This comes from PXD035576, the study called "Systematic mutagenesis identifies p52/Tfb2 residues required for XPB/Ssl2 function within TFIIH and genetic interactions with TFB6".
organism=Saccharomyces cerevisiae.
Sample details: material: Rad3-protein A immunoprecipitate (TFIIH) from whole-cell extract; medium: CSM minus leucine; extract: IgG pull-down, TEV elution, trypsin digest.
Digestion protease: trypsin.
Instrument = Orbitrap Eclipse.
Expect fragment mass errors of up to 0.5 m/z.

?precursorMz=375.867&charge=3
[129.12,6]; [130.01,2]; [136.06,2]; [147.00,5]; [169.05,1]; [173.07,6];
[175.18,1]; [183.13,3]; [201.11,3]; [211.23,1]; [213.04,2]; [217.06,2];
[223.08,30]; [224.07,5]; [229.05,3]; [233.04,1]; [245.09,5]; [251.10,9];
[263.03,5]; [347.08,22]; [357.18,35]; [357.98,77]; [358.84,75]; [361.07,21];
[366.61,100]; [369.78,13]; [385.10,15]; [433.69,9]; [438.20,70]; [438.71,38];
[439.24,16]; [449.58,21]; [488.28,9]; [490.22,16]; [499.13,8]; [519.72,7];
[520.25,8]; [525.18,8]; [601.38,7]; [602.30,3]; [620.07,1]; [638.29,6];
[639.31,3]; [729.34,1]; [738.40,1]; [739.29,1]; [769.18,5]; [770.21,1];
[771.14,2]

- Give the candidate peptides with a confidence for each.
  SYHHLMPLK [0.99]

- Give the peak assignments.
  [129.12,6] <y(1)-H2O>; [130.01,2] <n/a>; [136.06,2] <imm Y>; [147.00,5] <y(1)>; [169.05,1] <n/a>; [173.07,6] <n/a>;
[175.18,1] <n/a>; [183.13,3] <n/a>; [201.11,3] <n/a>; [211.23,1] <n/a>; [213.04,2] <n/a>; [217.06,2] <n/a>;
[223.08,30] <a(2)>; [224.07,5] <n/a>; [229.05,3] <n/a>; [233.04,1] <n/a>; [245.09,5] <y(4)^2>; [251.10,9] <b(2)>;
[263.03,5] <b(4)^2>; [347.08,22] <y(8)^3>; [357.18,35] <y(3)>; [357.98,77] <n/a>; [358.84,75] <n/a>; [361.07,21] <n/a>;
[366.61,100] <n/a>; [369.78,13] <y(6)^2>; [385.10,15] <b(6)^2>; [433.69,9] <b(7)^2>; [438.20,70] <y(7)^2>; [438.71,38] <n/a>;
[439.24,16] <n/a>; [449.58,21] <n/a>; [488.28,9] <y(4)>; [490.22,16] <b(8)^2>; [499.13,8] <n/a>; [519.72,7] <n/a>;
[520.25,8] <y(8)^2>; [525.18,8] <b(4)>; [601.38,7] <y(5)>; [602.30,3] <y(5) 13C>; [620.07,1] <n/a>; [638.29,6] <b(5)>;
[639.31,3] <b(5) 13C>; [729.34,1] <n/a>; [738.40,1] <y(6)>; [739.29,1] <n/a>; [769.18,5] <n/a>; [770.21,1] <n/a>;
[771.14,2] <n/a>

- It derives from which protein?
  General transcription and DNA repair factor IIH subunit SSL1 (SSL1, Q04673), residues 379 to 387.

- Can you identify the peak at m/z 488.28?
  The peak at m/z 488.28 is assigned to y(4), which represents the last 4 residues (MPLK), charge 1+.

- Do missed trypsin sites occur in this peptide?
  None were missed.